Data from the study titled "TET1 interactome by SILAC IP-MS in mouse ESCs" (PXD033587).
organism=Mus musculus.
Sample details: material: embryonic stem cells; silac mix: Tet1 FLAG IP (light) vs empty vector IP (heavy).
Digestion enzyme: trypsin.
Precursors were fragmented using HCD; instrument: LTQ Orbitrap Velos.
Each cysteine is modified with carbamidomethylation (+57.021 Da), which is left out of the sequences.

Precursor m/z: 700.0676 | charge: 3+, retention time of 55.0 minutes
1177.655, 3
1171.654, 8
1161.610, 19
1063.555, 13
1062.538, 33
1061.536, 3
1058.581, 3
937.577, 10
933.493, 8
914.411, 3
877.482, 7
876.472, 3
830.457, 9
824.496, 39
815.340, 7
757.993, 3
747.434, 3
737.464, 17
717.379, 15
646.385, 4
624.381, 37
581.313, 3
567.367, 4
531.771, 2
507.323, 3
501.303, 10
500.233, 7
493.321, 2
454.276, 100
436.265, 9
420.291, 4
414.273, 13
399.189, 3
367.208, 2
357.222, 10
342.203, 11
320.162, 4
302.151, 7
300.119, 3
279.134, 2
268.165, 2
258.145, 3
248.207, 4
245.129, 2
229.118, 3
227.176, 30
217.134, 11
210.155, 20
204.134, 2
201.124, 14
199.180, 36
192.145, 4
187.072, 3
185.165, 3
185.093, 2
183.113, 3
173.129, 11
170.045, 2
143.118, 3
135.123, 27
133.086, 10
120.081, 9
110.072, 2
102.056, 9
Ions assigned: [(102.056, "immonium E"), (120.081, "immonium F"), (135.123, "y1-H2O"), (173.129, "VT-CO internal"), (183.113, "VT-H2O internal"), (185.093, "PS internal"), (187.072, "EG internal"), (192.145, "y2-H2O"), (201.124, "VT internal"), (210.155, "y2"), (217.134, "PF-CO internal"), (229.118, "EV internal"), (245.129, "PF internal"), (248.207, "b2"), (258.145, "SLG internal"), (268.165, "GLP internal"), (300.119, "PSD internal"), (302.151, "PFG internal"), (342.203, "EVI internal"), (357.222, "y3"), (399.189, "PSDV internal"), (414.273, "b4-H2O"), (436.265, "y4-H2O"), (454.276, "y4"), (500.233, "PSDVT internal"), (531.771, "b10 2+"), (567.367, "y5"), (581.313, "b11 2+"), (624.381, "y6"), (646.385, "b6"), (737.464, "y7"), (747.434, "b7"), (824.496, "y8"), (876.472, "b8"), (877.482, "y17 2+"), (933.493, "b9"), (937.577, "y9"), (1062.538, "b10"), (1161.610, "b11")]
Best hit: K(+6)LPSDVTEGEVISLGLPFGK(+6), very strong
Formula: C83[13C]12H156N22O30
Order not shown by the fragments: K1-L2, S4-V6, G19-K20